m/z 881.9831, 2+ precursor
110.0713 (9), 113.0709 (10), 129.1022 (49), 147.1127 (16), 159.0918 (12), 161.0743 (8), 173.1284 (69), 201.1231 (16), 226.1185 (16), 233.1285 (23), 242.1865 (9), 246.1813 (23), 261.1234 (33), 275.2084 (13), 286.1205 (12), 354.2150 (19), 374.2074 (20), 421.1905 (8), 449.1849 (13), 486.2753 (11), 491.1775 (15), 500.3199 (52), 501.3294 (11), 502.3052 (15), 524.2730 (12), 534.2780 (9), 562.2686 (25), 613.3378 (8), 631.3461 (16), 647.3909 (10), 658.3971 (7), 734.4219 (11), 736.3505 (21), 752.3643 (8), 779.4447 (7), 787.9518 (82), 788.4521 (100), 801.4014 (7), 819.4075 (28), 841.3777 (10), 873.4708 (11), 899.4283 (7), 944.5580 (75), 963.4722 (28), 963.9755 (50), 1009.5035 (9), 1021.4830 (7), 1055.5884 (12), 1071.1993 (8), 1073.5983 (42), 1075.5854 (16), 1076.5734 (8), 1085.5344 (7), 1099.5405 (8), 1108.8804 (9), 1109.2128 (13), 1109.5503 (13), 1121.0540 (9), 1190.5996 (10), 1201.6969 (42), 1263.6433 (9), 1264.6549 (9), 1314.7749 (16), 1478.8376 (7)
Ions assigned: [(147.1127, "y1 +K"), (275.2084, "y2 +K"), (500.3199, "y4 +PQ"), (647.3909, "y5 +F"), (734.4219, "y6 +S"), (944.5580, "y8 +PL"), (1073.5983, "y9 +E"), (1201.6969, "y10 +K"), (1314.7749, "y11 +L"), (787.9518, "y13^2 +PY"), (286.1205, "b3 +GMP"), (449.1849, "b4 +Y"), (562.2686, "b5 +L"), (819.4075, "b7 +KE"), (1263.6433, "b11"), (129.1022, "y1-18"), (1055.5884, "y9-18"), (779.4447, "y13-17^2"), (801.4014, "b7-18"), (899.4283, "b8-17"), (1099.5405, "b10-17"), (161.0743, "a2"), (421.1905, "a4"), (534.2780, "a5"), (873.4708, "prec-17^2"), (354.2150, "int. PQK"), (374.2074, "int. PYL"), (502.3052, "int. PYLK"), (631.3461, "int. PYLKE"), (788.4521, "y13^2 iso1"), (1264.6549, "b11 iso1")]
Potential peptides:
#1 GMPYLKEPLSFPQKK (prob. 99%)
Chemical formula: C83H131N19O21S | Calculated mass: 1761.9488 Da | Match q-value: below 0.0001 | Taxon: Akkermansia muciniphila

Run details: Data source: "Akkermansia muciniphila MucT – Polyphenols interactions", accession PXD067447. Species sampled: Akkermansia muciniphila ATCC BAA-835. Experimental condition: strain: MucT (ATCC BAA-835); material: cells; medium: basal medium; treatment: vehicle control; time: 21 h. Digest: trypsin. Fragmentation by HCD; spectra measured on Orbitrap Exploris 480.